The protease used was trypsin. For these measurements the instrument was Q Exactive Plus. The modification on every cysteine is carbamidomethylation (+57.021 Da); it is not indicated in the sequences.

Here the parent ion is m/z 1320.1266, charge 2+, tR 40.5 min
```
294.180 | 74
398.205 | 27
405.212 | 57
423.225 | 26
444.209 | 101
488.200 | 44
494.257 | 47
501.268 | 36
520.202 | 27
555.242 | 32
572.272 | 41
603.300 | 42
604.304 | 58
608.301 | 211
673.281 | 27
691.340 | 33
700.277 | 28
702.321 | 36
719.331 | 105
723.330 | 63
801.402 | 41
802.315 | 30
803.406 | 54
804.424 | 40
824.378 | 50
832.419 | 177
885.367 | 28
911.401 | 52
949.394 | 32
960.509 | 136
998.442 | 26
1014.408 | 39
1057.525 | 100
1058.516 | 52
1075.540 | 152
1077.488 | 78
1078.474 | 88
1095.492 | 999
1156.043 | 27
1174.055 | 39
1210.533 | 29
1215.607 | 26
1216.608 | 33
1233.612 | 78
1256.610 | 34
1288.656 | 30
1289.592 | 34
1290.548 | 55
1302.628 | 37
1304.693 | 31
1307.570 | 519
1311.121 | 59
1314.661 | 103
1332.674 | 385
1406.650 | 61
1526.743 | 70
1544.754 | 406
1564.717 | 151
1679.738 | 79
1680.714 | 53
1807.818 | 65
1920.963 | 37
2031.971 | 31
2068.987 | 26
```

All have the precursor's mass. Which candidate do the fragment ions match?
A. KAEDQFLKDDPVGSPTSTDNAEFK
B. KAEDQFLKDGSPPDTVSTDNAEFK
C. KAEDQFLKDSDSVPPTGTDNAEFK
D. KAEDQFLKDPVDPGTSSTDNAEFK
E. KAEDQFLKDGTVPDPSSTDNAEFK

The answer is E. b and y ions matched: 18 for A, 18 for B, 17 for C, 19 for D and 26 for E.

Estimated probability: 0.99
Fragment matches: 294.180 is y2; 405.212 is y3-18; 423.225 is y3; 444.209 is b4; 488.200 is internal PSSTD; 494.257 is y4; 520.202 is internal EDQF; 555.242 is b5-17; 572.272 is b5; 608.301 is y5; 691.340 is a6; 702.321 is b6-17; 719.331 is b6; 723.330 is y6; 804.424 is a7; 824.378 is y7; 832.419 is b7; 911.401 is y8; 960.509 is b8; 998.442 is y9; 1057.525 is b9-18; 1058.516 is b9-17; 1075.540 is b9; 1077.488 is y10-18; 1078.474 is y10-17; 1095.492 is y10; 1156.043 is y21^2; 1210.533 is y11; 1215.607 is b11-18; 1216.608 is b11-17; 1233.612 is b11; 1290.548 is y12-17; 1307.570 is y12; 1311.121 is precursor-18^2; 1314.661 is b12-18; 1332.674 is b12; 1406.650 is y13; 1526.743 is b14-18; 1544.754 is b14; 1564.717 is y15; 1679.738 is y16; 1807.818 is y17; 2031.971 is b19